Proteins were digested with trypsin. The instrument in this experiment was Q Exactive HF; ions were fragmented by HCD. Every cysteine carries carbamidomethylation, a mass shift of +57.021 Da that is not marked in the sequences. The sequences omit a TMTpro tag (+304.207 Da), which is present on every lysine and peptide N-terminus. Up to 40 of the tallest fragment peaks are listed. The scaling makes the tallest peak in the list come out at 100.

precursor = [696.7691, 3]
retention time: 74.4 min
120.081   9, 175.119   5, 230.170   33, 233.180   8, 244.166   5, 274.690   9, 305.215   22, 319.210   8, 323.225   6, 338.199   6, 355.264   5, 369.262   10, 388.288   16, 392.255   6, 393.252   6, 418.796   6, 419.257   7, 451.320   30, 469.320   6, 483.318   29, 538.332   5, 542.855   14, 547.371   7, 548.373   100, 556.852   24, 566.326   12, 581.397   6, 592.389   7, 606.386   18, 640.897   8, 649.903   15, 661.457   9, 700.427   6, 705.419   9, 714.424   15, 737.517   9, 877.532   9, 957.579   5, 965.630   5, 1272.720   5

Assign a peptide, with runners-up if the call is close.
KVEFVSELPK, 99%

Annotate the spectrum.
{"451.320": "y1 +K", "548.373": "y2 +P", "274.690": "y2^2+", "661.457": "y3 +L", "877.532": "y5 +SE", "737.517": "b1 +K", "369.262": "b1^2+", "418.796": "b2^2+ +V", "965.630": "b3 +E", "483.318": "b3^2+", "556.852": "b4^2+ +F", "606.386": "b5^2+ +V", "649.903": "b6^2+ +S", "714.424": "b7^2+ +E", "640.897": "b6-H2O^2+", "705.419": "b7-H2O^2+", "120.081": "imm F", "305.215": "intact tag"}

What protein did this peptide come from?
medium-chain acyl-CoA ligase (Acsm1, B5DFA3), residues 549 to 558.